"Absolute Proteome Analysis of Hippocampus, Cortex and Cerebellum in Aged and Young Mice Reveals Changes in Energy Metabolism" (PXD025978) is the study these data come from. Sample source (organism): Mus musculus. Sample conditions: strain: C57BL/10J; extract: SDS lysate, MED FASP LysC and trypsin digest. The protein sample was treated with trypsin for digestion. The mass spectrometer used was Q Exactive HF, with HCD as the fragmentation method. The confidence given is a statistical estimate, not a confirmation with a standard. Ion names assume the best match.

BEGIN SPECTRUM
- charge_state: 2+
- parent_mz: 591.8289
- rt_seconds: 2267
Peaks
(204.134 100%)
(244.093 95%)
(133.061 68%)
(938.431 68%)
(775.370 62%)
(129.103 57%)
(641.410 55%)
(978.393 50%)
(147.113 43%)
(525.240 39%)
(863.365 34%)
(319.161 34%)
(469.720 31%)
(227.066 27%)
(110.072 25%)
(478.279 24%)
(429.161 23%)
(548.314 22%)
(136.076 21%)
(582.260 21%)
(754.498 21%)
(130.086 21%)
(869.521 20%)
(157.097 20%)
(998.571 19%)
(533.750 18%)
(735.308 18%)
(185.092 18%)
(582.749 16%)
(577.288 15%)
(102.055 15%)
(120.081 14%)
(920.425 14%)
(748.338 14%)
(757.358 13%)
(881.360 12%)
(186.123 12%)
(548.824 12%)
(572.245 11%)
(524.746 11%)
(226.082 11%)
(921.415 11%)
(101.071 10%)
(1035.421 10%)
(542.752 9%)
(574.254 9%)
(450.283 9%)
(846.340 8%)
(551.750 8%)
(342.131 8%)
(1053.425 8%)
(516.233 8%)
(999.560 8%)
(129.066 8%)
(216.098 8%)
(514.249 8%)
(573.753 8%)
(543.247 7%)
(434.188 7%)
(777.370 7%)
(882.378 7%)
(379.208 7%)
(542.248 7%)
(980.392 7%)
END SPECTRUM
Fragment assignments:
  101.07 Imm-Q
  102.06 Imm-E
  129.10 y1-H2O
  130.09 y1-NH3
  147.11 y1
  157.10 a2
  185.09 b2
  429.16 b4
  514.25 a5
  542.25 b5
  548.31 y9 2+
  641.41 y5
  754.50 y6
  869.52 y7
  998.57 y8
Sequence: SPEDLPLRQK (0.99)
Chemical formula: C51H87N15O17 | Monoisotopic mass: 1181.6404 Da | Precursor error: +2.4 ppm | Matched intensity: 25% | Species: Mus musculus | Neutral mass: 1181.643 Da | Order not shown by the fragments: P6-Q9